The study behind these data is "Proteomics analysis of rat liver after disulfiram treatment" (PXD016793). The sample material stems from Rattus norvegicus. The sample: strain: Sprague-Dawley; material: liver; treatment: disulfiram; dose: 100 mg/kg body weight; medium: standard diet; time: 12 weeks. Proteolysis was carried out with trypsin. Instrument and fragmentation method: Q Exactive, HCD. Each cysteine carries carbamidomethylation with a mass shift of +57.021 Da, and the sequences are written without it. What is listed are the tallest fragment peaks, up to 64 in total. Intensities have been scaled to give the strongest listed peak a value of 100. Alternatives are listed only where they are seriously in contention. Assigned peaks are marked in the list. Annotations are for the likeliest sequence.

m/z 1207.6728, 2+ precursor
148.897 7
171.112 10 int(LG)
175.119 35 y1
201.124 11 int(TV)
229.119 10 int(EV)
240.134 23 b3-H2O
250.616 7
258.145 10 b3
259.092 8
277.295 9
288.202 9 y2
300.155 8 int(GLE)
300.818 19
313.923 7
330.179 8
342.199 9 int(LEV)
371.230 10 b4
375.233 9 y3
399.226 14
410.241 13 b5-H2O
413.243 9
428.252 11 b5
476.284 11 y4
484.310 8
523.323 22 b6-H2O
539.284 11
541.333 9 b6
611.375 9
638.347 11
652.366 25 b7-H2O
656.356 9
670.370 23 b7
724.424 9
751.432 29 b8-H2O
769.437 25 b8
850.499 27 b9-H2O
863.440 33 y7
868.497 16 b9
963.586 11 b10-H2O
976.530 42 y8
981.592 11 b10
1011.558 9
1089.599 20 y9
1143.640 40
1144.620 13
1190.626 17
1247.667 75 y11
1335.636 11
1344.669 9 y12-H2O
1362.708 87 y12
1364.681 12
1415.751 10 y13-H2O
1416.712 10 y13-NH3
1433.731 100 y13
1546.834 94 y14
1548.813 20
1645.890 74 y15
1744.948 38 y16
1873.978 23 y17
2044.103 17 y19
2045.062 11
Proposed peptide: GTVLGLEVVLADGTILNCLTSLR
Match confidence: 0.99
Other candidates: none
Modifications: only the fixed ones
Molecular formula: C105H184N28O34S
Theoretical neutral mass: 2413.3250 Da
Error: +2.5 ppm
Bonds covered: 17 of 22
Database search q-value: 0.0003
From protein: D-2-hydroxyglutarate dehydrogenase, mitochondrial (D2hgdh, P84850)
Residues: 235-257
Protein's organism: Rattus norvegicus
Order not shown by the fragments: G1-V3, G13-T14, N17-L19